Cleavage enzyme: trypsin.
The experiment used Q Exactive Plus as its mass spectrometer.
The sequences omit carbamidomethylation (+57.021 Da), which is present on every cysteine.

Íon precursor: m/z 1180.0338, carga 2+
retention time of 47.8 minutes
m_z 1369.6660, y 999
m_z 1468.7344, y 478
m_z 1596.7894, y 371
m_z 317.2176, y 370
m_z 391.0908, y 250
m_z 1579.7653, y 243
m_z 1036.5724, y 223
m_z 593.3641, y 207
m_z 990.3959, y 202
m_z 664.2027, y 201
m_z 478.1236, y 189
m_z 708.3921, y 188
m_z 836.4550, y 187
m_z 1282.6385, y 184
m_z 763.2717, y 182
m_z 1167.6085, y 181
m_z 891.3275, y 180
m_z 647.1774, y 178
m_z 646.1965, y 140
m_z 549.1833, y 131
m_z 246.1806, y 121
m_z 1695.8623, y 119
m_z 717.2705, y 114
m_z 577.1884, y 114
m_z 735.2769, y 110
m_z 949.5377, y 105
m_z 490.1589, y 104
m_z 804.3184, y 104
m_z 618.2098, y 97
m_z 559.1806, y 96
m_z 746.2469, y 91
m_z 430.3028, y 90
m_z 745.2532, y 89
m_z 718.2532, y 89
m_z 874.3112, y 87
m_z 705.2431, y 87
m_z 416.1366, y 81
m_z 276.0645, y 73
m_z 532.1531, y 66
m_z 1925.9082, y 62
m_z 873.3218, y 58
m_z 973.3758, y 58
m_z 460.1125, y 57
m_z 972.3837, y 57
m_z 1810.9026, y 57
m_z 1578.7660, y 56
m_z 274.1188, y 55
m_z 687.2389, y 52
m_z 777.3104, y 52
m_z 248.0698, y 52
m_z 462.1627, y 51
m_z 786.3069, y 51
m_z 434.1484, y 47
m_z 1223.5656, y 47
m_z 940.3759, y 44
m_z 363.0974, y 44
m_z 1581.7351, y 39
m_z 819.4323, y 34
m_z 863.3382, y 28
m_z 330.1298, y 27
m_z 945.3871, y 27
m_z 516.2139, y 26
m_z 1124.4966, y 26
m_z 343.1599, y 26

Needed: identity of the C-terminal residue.
The residue is lysine (K).

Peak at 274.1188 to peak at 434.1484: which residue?
Measured gap 160.0296 versus residue mass 160.0306: a match to cysteine (C) with carbamidomethylation.

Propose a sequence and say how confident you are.
WSCDDVQVSDMSLQDYIAVK [secure]

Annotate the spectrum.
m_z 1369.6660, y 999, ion y12
m_z 1468.7344, y 478, ion y13
m_z 1596.7894, y 371, ion y14
m_z 317.2176, y 370, ion y3
m_z 391.0908, y 250, ion int CDD
m_z 1579.7653, y 243, ion y14-NH3
m_z 1036.5724, y 223, ion y9
m_z 593.3641, y 207, ion y5
m_z 990.3959, y 202, ion b8
m_z 664.2027, y 201, ion b5
m_z 478.1236, y 189, ion int SCDD
m_z 708.3921, y 188, ion y6
m_z 836.4550, y 187, ion y7
m_z 1282.6385, y 184, ion y11
m_z 763.2717, y 182, ion b6
m_z 1167.6085, y 181, ion y10
m_z 891.3275, y 180, ion b7
m_z 647.1774, y 178, ion unknown
m_z 646.1965, y 140, ion b5-H2O
m_z 549.1833, y 131, ion b4
m_z 246.1806, y 121, ion y2
m_z 1695.8623, y 119, ion y15
m_z 717.2705, y 114, ion unknown
m_z 577.1884, y 114, ion unknown
m_z 735.2769, y 110, ion a6
m_z 949.5377, y 105, ion y8
m_z 490.1589, y 104, ion int CDDV
m_z 804.3184, y 104, ion unknown
m_z 618.2098, y 97, ion unknown
m_z 559.1806, y 96, ion unknown
m_z 746.2469, y 91, ion unknown
m_z 430.3028, y 90, ion y4
m_z 745.2532, y 89, ion b6-H2O
m_z 718.2532, y 89, ion unknown
m_z 874.3112, y 87, ion b7-NH3
m_z 705.2431, y 87, ion unknown
m_z 416.1366, y 81, ion b3-H2O
m_z 276.0645, y 73, ion int CD
m_z 532.1531, y 66, ion unknown
m_z 1925.9082, y 62, ion y17
m_z 873.3218, y 58, ion b7-H2O
m_z 973.3758, y 58, ion b8-NH3
m_z 460.1125, y 57, ion unknown
m_z 972.3837, y 57, ion b8-H2O
m_z 1810.9026, y 57, ion y16
m_z 1578.7660, y 56, ion y14-H2O
m_z 274.1188, y 55, ion b2
m_z 687.2389, y 52, ion unknown
m_z 777.3104, y 52, ion unknown
m_z 248.0698, y 52, ion int SC
m_z 462.1627, y 51, ion unknown
m_z 786.3069, y 51, ion unknown
m_z 434.1484, y 47, ion b3
m_z 1223.5656, y 47, ion unknown
m_z 940.3759, y 44, ion unknown
m_z 363.0974, y 44, ion int SCD
m_z 1581.7351, y 39, ion unknown
m_z 819.4323, y 34, ion y7-NH3
m_z 863.3382, y 28, ion a7
m_z 330.1298, y 27, ion int DDV
m_z 945.3871, y 27, ion unknown
m_z 516.2139, y 26, ion unknown
m_z 1124.4966, y 26, ion unknown
m_z 343.1599, y 26, ion int DVQ